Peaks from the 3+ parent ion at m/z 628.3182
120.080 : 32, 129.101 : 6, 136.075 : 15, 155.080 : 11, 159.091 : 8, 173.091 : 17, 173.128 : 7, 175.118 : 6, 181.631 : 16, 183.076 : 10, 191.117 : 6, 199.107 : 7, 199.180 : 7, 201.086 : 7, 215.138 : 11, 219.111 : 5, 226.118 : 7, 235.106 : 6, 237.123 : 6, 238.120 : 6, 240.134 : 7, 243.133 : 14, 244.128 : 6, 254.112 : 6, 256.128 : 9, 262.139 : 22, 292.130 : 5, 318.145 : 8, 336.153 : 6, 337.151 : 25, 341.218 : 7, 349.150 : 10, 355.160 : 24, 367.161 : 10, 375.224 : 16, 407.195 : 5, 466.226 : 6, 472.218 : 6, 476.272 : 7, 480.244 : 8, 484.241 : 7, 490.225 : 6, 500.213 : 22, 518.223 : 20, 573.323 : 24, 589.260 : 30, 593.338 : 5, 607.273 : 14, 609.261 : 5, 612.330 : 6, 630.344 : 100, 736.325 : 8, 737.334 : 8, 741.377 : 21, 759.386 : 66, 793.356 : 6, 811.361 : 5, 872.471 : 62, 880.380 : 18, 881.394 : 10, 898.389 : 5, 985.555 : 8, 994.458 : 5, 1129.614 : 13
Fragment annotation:
262.139	y2
375.224	y3
476.272	y4
573.323	y5
630.344	y6
759.386	y7
872.471	y8
985.555	y9
1129.614	y11
201.086	b2
607.273	b6
811.361	b8
898.389	b9
129.101	y1-H2O
612.330	y6-H2O
741.377	y7-H2O
183.076	b2-H2O
254.112	b3-H2O
355.160	b4-H2O
518.223	b5-H2O
589.260	b6-H2O
736.325	b7-H2O
793.356	b8-H2O
880.380	b9-H2O
173.091	a2
244.128	a3
155.080	int. GP
191.117	int. AF-CO
199.107	int. PT
215.138	int. TI
219.111	int. AF
235.106	int. YA
238.120	int. GPT-H2O
243.133	int. LE
256.128	int. GPT
292.130	int. FGS
318.145	int. ATY-H2O
336.153	int. ATY
407.195	int. AATY
120.080	Imm-F
136.075	Imm-Y
Sequence: EAATYAFGSILEGPTIDK
Confidence: 0.99
Calculated monoisotopic mass: 1881.9360 Da
Error: -1.7 ppm
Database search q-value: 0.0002
Observed mass: 1881.933 Da
Stretches of unproven order: E1-A2, A3-A6, D17-K18

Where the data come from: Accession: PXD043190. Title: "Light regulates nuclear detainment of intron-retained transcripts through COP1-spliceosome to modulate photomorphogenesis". The sample was obtained from Arabidopsis thaliana. Conditions of this sample: genotype: DCS3 overexpression (HA tag); treatment: immunoprecipitation bait DCS3 (HA tag). Peptides were produced with trypsin as the protease. These are HCD spectra acquired on Orbitrap Fusion.